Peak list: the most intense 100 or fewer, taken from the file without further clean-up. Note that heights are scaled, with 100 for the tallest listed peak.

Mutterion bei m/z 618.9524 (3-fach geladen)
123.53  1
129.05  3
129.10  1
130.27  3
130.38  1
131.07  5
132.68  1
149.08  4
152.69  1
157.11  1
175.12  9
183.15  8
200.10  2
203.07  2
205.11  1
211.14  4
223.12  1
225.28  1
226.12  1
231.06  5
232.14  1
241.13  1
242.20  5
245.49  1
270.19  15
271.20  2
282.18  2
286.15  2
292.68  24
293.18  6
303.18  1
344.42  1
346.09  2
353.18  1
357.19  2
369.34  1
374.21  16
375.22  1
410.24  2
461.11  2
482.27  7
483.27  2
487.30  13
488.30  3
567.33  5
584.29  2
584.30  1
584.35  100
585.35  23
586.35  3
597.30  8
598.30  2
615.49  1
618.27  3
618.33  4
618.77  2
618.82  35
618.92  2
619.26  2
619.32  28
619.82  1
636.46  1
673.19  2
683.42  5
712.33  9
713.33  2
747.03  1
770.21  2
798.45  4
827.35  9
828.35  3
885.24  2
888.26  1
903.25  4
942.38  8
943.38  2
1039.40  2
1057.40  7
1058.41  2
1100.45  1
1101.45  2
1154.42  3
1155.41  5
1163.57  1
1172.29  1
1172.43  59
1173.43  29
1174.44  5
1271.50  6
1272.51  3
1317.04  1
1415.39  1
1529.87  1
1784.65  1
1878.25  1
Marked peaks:
175.12 → y1 +R
303.18 → y2 +Q
374.21 → y3 +A
487.30 → y4 +L
584.35 → y5 +P
292.68 → y5(2+)
683.42 → y6 +V
798.45 → y7 +D
270.19 → b2 +RI
482.27 → b4 +PD
597.30 → b5 +D
712.33 → b6 +D
827.35 → b7 +D
942.38 → b8 +D
1057.40 → b9 +D
1172.43 → b10 +D
1271.50 → b11 +V
157.11 → y1-18
286.15 → y2-17
357.19 → y3-17
567.33 → y5-17
1154.42 → b10-18
1155.41 → b10-17
242.20 → a2
183.15 → internal IP-28
200.10 → internal AQ
203.07 → internal DD-28
211.14 → internal IP
231.06 → internal DD
282.18 → internal PLA
346.09 → internal DDD
410.24 → internal PLAQ
461.11 → internal DDDD
673.19 → internal PDDDDD
271.20 → b2+i
293.18 → y5(2+)+i
375.22 → y3+i
483.27 → b4+i
488.30 → y4+i
585.35 → y5+i
586.35 → y5+2i
598.30 → b5+i
713.33 → b6+i
828.35 → b7+i
943.38 → b8+i
1058.41 → b9+i
1173.43 → b10+i
1174.44 → b10+2i
1272.51 → b11+i
Top candidate: RIPDDDDDDDVPLAQR
Match confidence: 99%
Mods: none | Mass error: -2.0 ppm | Intensity explained: 76% | Cleavages seen: 13 of 15 | Measured neutral mass: 1853.835 Da

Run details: Source organism: Marchantia polymorpha. Peptides were produced with trypsin as the protease. Instrument: Orbitrap Exploris 480 (fragmentation by HCD).